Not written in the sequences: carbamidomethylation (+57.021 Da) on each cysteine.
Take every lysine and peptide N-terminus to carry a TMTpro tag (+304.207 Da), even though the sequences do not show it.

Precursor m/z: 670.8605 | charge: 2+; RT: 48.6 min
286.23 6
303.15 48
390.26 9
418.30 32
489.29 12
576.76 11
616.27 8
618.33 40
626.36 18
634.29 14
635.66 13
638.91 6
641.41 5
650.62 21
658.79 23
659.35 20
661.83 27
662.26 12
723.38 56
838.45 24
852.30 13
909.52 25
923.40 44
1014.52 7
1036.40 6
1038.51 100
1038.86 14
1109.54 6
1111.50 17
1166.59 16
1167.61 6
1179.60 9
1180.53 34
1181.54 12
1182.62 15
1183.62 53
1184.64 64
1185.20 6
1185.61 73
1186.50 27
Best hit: LAEGYAEQR 99%
Modified residues: only the fixed ones; Elemental formula: C52[13C]7H94N14[15N]2O19; Share of listed intensity explained: 48%; Backbone bonds with an ion: 7 of 8; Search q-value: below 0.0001; Source protein: Putative serine/threonine protein kinase (KY5_1337, A0A291Q4C5); Residues: 295-303; Protein's organism: Streptomyces formicae; Measured neutral mass: 1339.706 Da
What each peak is:
286.23  y2-NH3
303.15  y2
390.26  a1
418.30  b1
489.29  b2
618.33  b3
661.83  precursor-H2O(2+)
723.38  y6
838.45  b5
852.30  y7
909.52  b6
923.40  y8
1038.51  b7
1166.59  b8
1167.61  b8+i

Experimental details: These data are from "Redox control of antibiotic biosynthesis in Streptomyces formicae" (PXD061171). Taxon: Streptomyces formicae. Recorded for this sample: material: whole-cell biomass; medium: SFM agar; time: 5 days growth. Proteins were proteolysed with trypsin. Mass spectrometer: Orbitrap Eclipse. Fragmentation method: CID. Fragments were measured at unit resolution, so match them within 0.5 m/z.